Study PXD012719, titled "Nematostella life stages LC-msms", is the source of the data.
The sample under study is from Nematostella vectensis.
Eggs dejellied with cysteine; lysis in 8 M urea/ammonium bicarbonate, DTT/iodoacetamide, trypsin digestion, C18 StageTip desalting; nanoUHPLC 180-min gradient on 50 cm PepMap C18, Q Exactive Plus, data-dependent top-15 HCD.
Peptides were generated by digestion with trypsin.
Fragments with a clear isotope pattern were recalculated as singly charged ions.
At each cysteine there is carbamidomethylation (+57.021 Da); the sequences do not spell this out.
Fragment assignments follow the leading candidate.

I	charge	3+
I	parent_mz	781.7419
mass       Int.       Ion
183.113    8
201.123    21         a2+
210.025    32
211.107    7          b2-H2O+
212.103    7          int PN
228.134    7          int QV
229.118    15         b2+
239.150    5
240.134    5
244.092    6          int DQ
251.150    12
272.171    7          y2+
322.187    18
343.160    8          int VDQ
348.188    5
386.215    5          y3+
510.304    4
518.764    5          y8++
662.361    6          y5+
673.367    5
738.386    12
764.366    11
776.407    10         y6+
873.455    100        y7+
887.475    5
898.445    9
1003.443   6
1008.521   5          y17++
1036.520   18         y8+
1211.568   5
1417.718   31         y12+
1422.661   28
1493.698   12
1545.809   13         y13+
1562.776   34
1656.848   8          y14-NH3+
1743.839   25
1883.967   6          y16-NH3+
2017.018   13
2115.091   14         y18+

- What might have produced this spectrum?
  {"EVVDQVQKPNGLYPNYLNPR": "99%"}